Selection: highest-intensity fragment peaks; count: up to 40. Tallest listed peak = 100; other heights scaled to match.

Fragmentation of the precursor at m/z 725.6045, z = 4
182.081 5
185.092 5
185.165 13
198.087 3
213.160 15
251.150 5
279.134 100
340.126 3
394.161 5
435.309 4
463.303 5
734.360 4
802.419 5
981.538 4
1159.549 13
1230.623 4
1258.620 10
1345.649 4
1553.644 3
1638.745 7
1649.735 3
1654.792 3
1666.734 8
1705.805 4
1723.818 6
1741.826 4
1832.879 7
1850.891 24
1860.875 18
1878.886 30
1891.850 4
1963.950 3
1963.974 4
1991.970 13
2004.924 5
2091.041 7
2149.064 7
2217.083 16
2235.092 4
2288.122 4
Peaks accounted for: {"y1": 182.081, "a2": 185.165, "b2": 213.160, "internal IH": 251.150, "y2": 279.134, "internal HSD": 340.126, "y3": 394.161, "a4": 435.309, "b4": 463.303, "b7": 802.419, "b11": 1159.549, "a12": 1230.623, "b12": 1258.620, "b13": 1345.649, "b16": 1654.792, "b17-H2O": 1723.818, "b17": 1741.826, "a18": 1850.891, "b18-H2O": 1860.875, "b18": 1878.886, "a19": 1963.974, "b19": 1991.970, "b20": 2091.041, "b22-H2O": 2217.083, "b22": 2235.092, "b23-H2O": 2288.122}
Possible sequences:
1) LVIHSDHEGGNVSAHTSHLVGSALSDPY	near certain
Formula: C125H191N37O43 | Calculated monoisotopic mass: 2898.3896 Da | Organism: Caenorhabditis elegans | Order taken from the database: L1-V2, I3-H4, S5-H7, E8-N11, A14-T16, G21-S22, A23-S25

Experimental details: Derived from Caenorhabditis elegans. The study asks whether the disordered C-terminal domain of the synaptonemal complex protein SYP-4 carries phosphorylation sites that regulate meiotic crossovers in C. elegans. HA-tagged SYP-4 was immunoprecipitated from meiotic nuclei of synchronised young adults (three biological replicates; two trypsin-digested, one chymotrypsin-digested) and analysed for phosphosites. There are no treatment or genotype comparisons. The sample: strain: syp-4::ha(ie29); gfp::cosa-1(meIs8); genotype: HA-tagged SYP-4, GFP-tagged COSA-1; material: meiotic nuclei from germline; time: young adult (48 hours after L1); medium: peptone-enriched nematode growth medium with E. coli OP50; treatment: bait: anti-HA antibody (SYP-4::HA); extract: anti-HA immunoprecipitation, in-gel digestion. Proteins were proteolysed with chymotrypsin.